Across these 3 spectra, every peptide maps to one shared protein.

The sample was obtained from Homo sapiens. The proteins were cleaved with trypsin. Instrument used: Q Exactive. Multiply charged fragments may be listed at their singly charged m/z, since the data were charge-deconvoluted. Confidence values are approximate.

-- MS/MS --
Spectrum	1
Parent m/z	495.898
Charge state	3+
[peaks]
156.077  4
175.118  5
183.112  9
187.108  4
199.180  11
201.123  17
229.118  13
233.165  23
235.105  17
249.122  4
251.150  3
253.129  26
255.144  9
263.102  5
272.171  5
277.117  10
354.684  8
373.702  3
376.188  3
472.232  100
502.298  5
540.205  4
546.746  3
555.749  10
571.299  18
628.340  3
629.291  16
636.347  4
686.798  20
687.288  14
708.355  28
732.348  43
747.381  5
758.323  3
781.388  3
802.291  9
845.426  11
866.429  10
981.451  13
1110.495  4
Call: IDFEDSAHVPCPR
Confidence: 0.99
Fragment annotation: [(175.118, "y1"), (201.123, "a2"), (229.118, "b2"), (235.105, "internal DF-CO"), (249.122, "internal FE-CO"), (255.144, "y2-NH3"), (263.102, "internal DF"), (272.171, "y2"), (277.117, "internal FE"), (354.684, "y6++"), (376.188, "b3"), (472.232, "y4"), (546.746, "y10-H2O++"), (555.749, "y10++"), (571.299, "y5"), (629.291, "y11++"), (686.798, "y12++"), (708.355, "y6"), (866.429, "y8"), (981.451, "y9"), (1110.495, "y10")]

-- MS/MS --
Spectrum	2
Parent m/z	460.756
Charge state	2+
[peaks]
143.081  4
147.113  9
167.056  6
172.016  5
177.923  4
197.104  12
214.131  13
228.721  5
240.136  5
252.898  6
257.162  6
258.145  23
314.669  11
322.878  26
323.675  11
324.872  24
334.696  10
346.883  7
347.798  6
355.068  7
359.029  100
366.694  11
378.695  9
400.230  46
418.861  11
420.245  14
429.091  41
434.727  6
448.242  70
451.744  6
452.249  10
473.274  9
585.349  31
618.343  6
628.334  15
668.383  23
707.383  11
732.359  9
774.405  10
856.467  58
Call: GRPHPTQK
Confidence: 0.95
Fragment annotation: [(147.113, "y1"), (197.104, "b2-NH3"), (214.131, "b2"), (257.162, "y2-H2O"), (258.145, "y2-NH3"), (314.669, "b6-H2O++"), (323.675, "b6++"), (378.695, "b7-H2O++"), (420.245, "a4"), (448.242, "b4"), (452.249, "parent-NH3++"), (473.274, "y4"), (628.334, "b6-H2O"), (707.383, "y6"), (774.405, "b7")]

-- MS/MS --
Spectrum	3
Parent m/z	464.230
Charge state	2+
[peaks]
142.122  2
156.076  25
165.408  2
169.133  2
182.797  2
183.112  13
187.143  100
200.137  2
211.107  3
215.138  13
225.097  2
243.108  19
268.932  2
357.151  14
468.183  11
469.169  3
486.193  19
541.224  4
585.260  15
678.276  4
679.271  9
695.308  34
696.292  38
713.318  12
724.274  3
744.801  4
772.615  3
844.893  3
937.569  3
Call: TIQVENSH
Confidence: 0.99
Fragment annotation: [(156.076, "y1"), (187.143, "a2"), (215.138, "b2"), (225.097, "y2-H2O"), (243.108, "y2"), (357.151, "y3"), (468.183, "y4-H2O"), (469.169, "y4-NH3"), (486.193, "y4"), (585.260, "y5"), (695.308, "y6-H2O"), (696.292, "y6-NH3"), (713.318, "y6")]

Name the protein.
Acetyl-CoA carboxylase 1 (ACACA, Q13085).